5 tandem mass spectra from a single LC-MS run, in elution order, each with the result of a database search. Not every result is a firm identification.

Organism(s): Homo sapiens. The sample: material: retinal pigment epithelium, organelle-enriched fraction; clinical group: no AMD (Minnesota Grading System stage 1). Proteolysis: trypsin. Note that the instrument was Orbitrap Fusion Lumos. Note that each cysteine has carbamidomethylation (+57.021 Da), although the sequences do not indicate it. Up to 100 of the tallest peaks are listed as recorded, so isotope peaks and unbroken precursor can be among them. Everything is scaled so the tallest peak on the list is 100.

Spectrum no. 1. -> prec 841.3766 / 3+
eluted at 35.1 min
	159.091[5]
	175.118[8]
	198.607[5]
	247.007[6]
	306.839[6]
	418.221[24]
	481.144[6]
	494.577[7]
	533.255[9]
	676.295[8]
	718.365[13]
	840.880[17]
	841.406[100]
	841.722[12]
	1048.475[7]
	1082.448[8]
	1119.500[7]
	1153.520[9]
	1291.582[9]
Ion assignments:
175.118 → y1
418.221 → y3
533.255 → y4
718.365 → y6
1048.475 → y9
1119.500 → y10
1291.582 → y12
159.091 → W immonium
Peptide call: KTEPSAWSQDTGDANTN[+0.9840]GKDWGR
P(correct): 0.90
Other candidates: none
Mods: deamidation on N17; Matched intensity: 31%

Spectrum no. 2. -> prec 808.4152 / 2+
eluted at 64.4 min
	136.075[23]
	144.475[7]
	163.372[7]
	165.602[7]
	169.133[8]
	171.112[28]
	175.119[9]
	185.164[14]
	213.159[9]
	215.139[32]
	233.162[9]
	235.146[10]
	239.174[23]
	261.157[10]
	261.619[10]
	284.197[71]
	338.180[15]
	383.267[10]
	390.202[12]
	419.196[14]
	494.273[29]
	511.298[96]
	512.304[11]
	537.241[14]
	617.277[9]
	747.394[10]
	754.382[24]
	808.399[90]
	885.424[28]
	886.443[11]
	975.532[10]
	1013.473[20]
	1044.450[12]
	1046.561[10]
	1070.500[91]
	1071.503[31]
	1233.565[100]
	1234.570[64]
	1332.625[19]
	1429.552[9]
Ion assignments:
511.298 → y5
754.382 → y7
885.424 → y8
1013.473 → y9
1070.500 → y10
1233.565 → y11
617.277 → y11²⁺
1332.625 → y12
171.112 → b2
284.197 → b3
383.267 → b4
494.273 → y5-NH3
185.164 → internal-LV-CO
213.159 → internal-LV
136.075 → Y immonium
512.304 → y5+i
1071.503 → y10+i
1234.570 → y11+i
Peptide call: VALVYGQMNEPPGAR[+14.0157]
P(correct): 0.35
Other candidates: none

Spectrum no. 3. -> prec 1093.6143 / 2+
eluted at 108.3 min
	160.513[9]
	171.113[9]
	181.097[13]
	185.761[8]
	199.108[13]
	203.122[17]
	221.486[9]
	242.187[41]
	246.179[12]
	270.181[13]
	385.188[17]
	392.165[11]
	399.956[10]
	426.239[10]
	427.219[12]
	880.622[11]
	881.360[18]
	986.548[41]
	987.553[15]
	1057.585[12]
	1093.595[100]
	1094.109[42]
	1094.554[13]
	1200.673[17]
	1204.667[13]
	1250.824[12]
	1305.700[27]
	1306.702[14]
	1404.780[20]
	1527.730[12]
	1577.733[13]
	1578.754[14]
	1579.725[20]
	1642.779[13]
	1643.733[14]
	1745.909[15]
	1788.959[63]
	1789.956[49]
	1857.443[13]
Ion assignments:
246.179 → y2
986.548 → y9
1057.585 → y10
1204.667 → y11
1305.700 → y12
1404.780 → y13
1788.959 → y17
270.181 → b3
1200.673 → b12
242.187 → a3
385.188 → internal-PGMV
987.553 → y9+i
1306.702 → y12+i
1789.956 → y17+i
Peptide call: GVLKPGMVVTFAPVNVTTEVK
P(correct): 0.90
Other candidates: none
Mods: none; Matched intensity: 45%; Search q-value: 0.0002

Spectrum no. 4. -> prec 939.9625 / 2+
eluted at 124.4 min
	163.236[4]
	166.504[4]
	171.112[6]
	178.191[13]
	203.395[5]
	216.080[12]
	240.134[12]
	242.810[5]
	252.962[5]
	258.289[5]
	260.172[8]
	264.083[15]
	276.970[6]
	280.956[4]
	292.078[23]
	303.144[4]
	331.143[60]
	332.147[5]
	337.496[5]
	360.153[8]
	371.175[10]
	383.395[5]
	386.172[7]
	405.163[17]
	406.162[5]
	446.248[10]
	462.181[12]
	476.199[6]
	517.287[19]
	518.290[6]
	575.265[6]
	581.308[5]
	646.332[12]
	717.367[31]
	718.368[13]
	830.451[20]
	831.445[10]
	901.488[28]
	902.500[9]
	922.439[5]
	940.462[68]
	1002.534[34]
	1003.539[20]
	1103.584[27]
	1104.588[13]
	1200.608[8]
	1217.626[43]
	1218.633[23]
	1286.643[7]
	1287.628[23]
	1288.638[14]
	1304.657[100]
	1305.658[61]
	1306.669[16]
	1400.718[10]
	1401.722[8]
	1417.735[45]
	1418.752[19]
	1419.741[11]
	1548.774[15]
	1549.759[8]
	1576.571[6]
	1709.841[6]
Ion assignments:
260.172 → y2
446.248 → y3
517.287 → y4
646.332 → y5
717.367 → y6
830.451 → y7
901.488 → y8
1002.534 → y9
1103.584 → y10
1217.626 → y11
1304.657 → y12
1417.735 → y13
1548.774 → y14
171.112 → b2
331.143 → b3
462.181 → b4
575.265 → b5
1200.608 → y11-NH3
1286.643 → y12-H2O
1287.628 → y12-NH3
1400.718 → y13-NH3
303.144 → a3
264.083 → internal-CM-CO
292.078 → internal-CM
405.163 → internal-CML
332.147 → b3+i
518.290 → y4+i
718.368 → y6+i
1003.539 → y9+i
1104.588 → y10+i
1218.633 → y11+i
1288.638 → y12-NH3+i
1305.658 → y12+i
1306.669 → y12+2i
1401.722 → y13-NH3+i
Peptide call: AVCMLSNTTAIAEAWAR[+14.0157]
P(correct): 0.90
Other candidates: none
Mods: methylation on R17; Matched intensity: 74%; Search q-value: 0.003

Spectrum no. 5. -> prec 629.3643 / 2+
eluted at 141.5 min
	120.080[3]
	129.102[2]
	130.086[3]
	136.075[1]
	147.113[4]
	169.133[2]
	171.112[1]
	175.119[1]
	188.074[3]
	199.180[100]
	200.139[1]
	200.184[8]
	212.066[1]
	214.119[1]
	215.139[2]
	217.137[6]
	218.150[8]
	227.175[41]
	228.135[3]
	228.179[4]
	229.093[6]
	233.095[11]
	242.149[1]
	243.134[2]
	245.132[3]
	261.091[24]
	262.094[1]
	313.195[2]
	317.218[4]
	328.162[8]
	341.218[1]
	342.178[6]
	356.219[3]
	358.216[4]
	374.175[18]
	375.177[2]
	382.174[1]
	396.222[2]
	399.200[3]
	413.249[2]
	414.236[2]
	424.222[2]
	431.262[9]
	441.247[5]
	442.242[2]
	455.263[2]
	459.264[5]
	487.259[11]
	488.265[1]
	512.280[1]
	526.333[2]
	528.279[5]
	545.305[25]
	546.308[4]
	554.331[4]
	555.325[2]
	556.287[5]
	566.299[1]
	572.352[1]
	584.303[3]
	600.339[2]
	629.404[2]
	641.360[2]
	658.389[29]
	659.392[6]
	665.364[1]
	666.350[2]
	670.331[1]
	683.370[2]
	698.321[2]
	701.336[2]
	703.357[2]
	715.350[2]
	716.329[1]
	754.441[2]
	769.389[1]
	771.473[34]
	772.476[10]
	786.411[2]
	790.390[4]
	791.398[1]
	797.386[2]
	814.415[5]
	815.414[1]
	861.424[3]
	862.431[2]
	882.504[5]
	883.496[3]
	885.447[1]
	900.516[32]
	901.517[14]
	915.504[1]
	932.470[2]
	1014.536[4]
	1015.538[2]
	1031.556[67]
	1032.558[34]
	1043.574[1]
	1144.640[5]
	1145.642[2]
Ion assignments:
147.113 → y1
218.150 → y2
317.218 → y3
431.262 → y4
545.305 → y5
658.389 → y6
771.473 → y7
900.516 → y8
1031.556 → y9
1144.640 → y10
227.175 → b2
358.216 → b3
487.259 → b4
600.339 → b5
129.102 → y1-H2O
130.086 → y1-NH3
200.139 → y2-H2O
413.249 → y4-H2O
414.236 → y4-NH3
528.279 → y5-NH3
641.360 → y6-NH3
754.441 → y7-NH3
882.504 → y8-H2O
883.496 → y8-NH3
1014.536 → y9-NH3
199.180 → a2
459.264 → a4
572.352 → a5
171.112 → internal-VA
214.119 → internal-NV
215.139 → internal-EL-CO
217.137 → internal-IM-CO
228.135 → internal-IN
229.093 → internal-NN
233.095 → internal-ME-CO
243.134 → internal-EL
245.132 → internal-IM
261.091 → internal-ME
328.162 → internal-NNV
341.218 → internal-LIN
342.178 → internal-INN
356.219 → internal-ELI
374.175 → internal-IME
399.200 → internal-NNVA
441.247 → internal-INNV
455.263 → internal-LINN
200.184 → a2+i
228.179 → b2+i
262.094 → internal-ME+i
375.177 → internal-IME+i
488.265 → b4+i
546.308 → y5+i
659.392 → y6+i
772.476 → y7+i
901.517 → y8+i
1015.538 → y9-NH3+i
1032.558 → y9+i
1145.642 → y10+i
Peptide call: LIMELINNVAK
P(correct): 0.99
Other candidates: none
Mods: none; Matched intensity: 88%; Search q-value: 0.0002